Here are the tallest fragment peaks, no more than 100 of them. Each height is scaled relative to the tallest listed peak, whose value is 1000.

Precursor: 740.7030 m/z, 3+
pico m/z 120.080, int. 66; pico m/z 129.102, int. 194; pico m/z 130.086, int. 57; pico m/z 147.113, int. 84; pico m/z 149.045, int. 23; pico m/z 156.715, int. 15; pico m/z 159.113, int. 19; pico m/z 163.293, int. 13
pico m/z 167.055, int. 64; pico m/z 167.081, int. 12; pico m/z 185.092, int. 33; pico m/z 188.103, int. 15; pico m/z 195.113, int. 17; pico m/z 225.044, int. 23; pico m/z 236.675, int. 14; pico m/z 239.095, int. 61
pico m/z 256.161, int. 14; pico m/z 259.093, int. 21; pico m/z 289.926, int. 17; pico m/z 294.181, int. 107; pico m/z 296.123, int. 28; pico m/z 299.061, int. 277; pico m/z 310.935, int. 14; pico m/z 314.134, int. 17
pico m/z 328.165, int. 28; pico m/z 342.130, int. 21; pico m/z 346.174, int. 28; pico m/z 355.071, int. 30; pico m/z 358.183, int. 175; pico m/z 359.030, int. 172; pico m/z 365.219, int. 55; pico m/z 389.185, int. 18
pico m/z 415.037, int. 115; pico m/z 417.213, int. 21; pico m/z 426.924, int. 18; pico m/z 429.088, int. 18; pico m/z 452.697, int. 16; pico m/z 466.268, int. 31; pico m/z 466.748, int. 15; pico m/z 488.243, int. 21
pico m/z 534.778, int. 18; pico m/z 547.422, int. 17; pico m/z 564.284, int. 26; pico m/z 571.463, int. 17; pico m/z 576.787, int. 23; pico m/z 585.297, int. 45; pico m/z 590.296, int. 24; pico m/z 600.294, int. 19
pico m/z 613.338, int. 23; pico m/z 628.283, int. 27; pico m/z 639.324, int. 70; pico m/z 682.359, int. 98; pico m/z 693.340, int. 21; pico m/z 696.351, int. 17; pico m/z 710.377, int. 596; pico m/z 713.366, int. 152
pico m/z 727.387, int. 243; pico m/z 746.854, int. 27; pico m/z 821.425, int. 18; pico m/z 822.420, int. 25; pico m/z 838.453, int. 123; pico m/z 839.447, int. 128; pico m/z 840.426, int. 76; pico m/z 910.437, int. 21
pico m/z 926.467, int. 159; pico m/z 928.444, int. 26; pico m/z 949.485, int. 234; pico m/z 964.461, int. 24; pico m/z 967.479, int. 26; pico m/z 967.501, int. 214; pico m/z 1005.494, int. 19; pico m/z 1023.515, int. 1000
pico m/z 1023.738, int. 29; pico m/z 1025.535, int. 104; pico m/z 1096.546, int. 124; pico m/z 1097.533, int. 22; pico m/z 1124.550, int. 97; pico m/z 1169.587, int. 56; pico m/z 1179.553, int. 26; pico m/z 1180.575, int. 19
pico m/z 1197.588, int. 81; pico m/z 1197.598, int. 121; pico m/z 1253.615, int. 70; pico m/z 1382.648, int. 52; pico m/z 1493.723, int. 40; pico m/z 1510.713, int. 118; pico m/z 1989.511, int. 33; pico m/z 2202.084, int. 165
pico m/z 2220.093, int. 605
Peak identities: y1 +K at 147.113, y2 +F at 294.181, y3 +A at 365.219, y4 +T at 466.268, y5 +F at 613.338, y8 +SEP at 926.467, y9 +P at 1023.515, y11 +ET at 1253.615, y12 +E at 1382.648, b3 +NSR at 358.183, b6 +PPS at 639.324, b8 +AK at 838.453, b9 +E at 967.501, b10 +E at 1096.546, b11 +T at 1197.588, b14 +PSE at 1510.713, b17++ +PFT at 928.444, y1-H2O at 129.102, y1-NH3 at 130.086, y13-NH3 at 1493.723, b8-NH3 at 821.425, b9-H2O at 949.485, b11-H2O++ at 590.296, b14-H2O++ at 746.854, a11 at 1169.587, parent at 2220.093, int. PS-H2O at 167.081, int. PS at 185.092, int. PP at 195.113, int. EE at 259.093, int. PSE-H2O at 296.123, int. PSE at 314.134, int. PFT-H2O at 328.165, int. PFT at 346.174, int. PFTA at 417.213, int. PFTAF at 564.284, imm(F) at 120.080
Candidates:
  NSRPPSAKEETPSEPFTAFK	99%
Modifications: none; Monoisotopic mass: 2219.0859 Da; Mass error: +0.6 ppm; Share of listed intensity explained: 56%; Bonds covered: 13 of 19

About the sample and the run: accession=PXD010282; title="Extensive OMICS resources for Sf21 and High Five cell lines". The study's record names Spodoptera frugiperda and Trichoplusia ni. Sample conditions: strain: High Five; material: cells; extract: tryptic peptides, high pH reversed-phase prefractionated; method: MaxQuant Andromeda peak list, HCD FTMS. The digesting enzyme was trypsin. The software merged each recognised isotope cluster into one peak at charge 1.